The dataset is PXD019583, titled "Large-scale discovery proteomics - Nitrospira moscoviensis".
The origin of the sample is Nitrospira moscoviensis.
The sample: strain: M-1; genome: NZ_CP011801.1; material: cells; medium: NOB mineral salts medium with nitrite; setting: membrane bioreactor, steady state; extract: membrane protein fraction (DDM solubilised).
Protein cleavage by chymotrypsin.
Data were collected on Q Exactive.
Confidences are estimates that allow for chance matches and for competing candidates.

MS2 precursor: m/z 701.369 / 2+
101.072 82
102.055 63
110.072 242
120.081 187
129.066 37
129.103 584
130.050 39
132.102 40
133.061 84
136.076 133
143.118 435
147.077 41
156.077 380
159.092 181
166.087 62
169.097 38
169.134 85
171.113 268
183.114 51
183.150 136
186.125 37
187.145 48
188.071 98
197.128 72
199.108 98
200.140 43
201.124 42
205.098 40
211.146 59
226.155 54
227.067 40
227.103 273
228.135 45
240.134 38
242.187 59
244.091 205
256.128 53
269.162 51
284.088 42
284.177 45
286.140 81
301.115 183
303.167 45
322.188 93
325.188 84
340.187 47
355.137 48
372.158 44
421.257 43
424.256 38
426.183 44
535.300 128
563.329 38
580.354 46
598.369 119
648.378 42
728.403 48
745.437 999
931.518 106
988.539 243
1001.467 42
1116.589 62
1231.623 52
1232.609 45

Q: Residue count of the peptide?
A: Number of residues: 12.

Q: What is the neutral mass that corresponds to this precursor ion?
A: By the relation M = (m/z − 1.00728) × 2, M is 1400.723 Da.

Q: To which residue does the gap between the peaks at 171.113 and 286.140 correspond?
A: The step is 115.027; aspartate (D) has residue mass 115.027 and matches it.

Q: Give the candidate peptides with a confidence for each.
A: {"AVDQGWPINVRF": 0.99}

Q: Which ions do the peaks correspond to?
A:
- 166.09: y1
- 322.19: y2
- 421.26: y3
- 535.30: y4
- 648.38: y5
- 745.44: y6
- 931.52: y7
- 988.54: y8
- 1116.59: y9
- 1231.62: y10
- 171.11: b2
- 286.14: b3
- 143.12: a2
- 183.15: int. PI-CO
- 200.14: int. IN-CO
- 211.15: int. PI
- 228.14: int. IN
- 244.09: int. DQ
- 301.12: int. DQG
- 325.19: int. PIN
- 424.26: int. PINV
- 580.35: int. PINVR
- 101.07: immonium Q
- 120.08: immonium F
- 159.09: immonium W

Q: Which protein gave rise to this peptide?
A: Putative Peptidase M20 (NITMOv2_4593, A0A0K2GJ51), residues 135 to 146.

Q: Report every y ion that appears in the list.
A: y1, y2, y3, y4, y5, y6, y7, y8, y9 and y10.

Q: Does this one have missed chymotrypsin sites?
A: Zero.

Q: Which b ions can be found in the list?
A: b2 and b3.